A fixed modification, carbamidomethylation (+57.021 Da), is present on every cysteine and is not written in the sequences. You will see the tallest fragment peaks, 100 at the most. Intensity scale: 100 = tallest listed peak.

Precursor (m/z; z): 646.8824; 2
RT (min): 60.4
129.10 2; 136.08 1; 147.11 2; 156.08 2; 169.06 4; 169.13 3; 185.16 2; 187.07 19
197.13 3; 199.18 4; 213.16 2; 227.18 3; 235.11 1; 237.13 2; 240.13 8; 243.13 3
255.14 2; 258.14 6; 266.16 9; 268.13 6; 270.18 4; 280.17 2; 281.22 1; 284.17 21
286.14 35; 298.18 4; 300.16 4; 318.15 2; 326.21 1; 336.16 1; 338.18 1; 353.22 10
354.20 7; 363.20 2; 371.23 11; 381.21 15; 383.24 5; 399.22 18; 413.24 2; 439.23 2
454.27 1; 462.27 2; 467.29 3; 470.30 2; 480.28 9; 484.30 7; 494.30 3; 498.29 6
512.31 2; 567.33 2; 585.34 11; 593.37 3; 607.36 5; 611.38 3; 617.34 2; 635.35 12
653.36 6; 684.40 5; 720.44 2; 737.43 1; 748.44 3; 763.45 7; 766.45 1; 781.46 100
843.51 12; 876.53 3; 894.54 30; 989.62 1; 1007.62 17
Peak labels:
129.10: y1-H2O
147.11: y1
169.06: b2-H2O
169.13: PV-CO internal
185.16: VI-CO internal
187.07: b2
197.13: PV internal
199.18: IL-CO internal
213.16: VI internal
227.18: IL internal
237.13: VH internal
258.14: a3
266.16: y2-H2O
268.13: b3-H2O
270.18: GVI internal
280.17: PVT-H2O internal
284.17: y2
286.14: b3
298.18: PVT internal
338.18: TVH internal
371.23: a4
381.21: b4-H2O
383.24: y3
399.22: b4
439.23: TTVH internal
494.30: b5-H2O
498.29: PVTTV internal
512.31: b5
567.33: y5-H2O
585.34: y5
635.35: PVTTVH internal
684.40: y6
763.45: y7-H2O
781.46: y7
876.53: y8-H2O
894.54: y8
989.62: y9-H2O
1007.62: y9
Peptide call: EGVILPVTTVHK, probability 0.99
Formula: C59H101N15O17; Calculated monoisotopic mass: 1291.7500 Da; Precursor mass error: +0.2 ppm; Matched intensity: 78%; Bond coverage: 9 of 11; Order not shown by the fragments: E1-G2

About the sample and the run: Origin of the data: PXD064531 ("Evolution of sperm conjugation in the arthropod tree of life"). Sample conditions: organism: Cuerna striata; material: spermatostyles (pooled from several males); extract: SDS-PAGE gel slice, in-gel tryptic digest; fraction: gel slice 3. Proteins were proteolysed with trypsin. Acquisition was done on Orbitrap Fusion Lumos.